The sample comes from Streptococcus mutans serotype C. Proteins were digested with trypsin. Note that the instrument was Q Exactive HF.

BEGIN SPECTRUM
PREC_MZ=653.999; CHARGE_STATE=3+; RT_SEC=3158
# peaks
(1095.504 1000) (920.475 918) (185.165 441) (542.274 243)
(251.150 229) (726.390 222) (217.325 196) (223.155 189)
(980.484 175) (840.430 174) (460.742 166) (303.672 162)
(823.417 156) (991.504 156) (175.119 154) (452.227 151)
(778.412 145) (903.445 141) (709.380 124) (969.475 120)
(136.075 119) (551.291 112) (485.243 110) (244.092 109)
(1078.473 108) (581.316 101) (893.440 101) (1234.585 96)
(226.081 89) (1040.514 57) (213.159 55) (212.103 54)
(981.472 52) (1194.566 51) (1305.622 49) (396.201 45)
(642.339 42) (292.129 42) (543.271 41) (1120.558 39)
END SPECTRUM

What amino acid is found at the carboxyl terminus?
Arginine (R)

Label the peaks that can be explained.
175.119 (y1 +R), 581.316 (y4 +FMK), 709.380 (y5 +Q), 823.417 (y6 +N), 920.475 (y7 +P), 460.742 (y7++), 991.504 (y8 +A), 1120.558 (y9 +E), 1234.585 (y10 +N), 1305.622 (y11 +A), 251.150 (b2 +HL), 542.274 (b4 +YQ), 726.390 (b6 +LA), 840.430 (b7 +N), 969.475 (b8 +E), 485.243 (b8++), 1040.514 (b9 +A), 893.440 (b15++), 903.445 (y7-NH3), 452.227 (y7-NH3++), 396.201 (b3-H2O), 223.155 (a2), 212.103 (int(PN)), 226.081 (int(NE-H2O)), 244.092 (int(NE)), 292.129 (int(YQ)), 136.075 (Y immonium)

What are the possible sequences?
HLYQLANEAPNQFMKR - 99%

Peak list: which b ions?
b2, b4, b6, b7, b8, b9 and b15.

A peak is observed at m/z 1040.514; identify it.
Ion: b9. m/z: 1040.514. Corresponds to the first 9 residues (HLYQLANEA), charge 1+.

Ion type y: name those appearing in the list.
y1, y4, y5, y6, y7, y8, y9, y10 and y11.

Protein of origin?
Amino acid permease (IGS65_001410, A0AAX1K3E6), residues 321 to 336.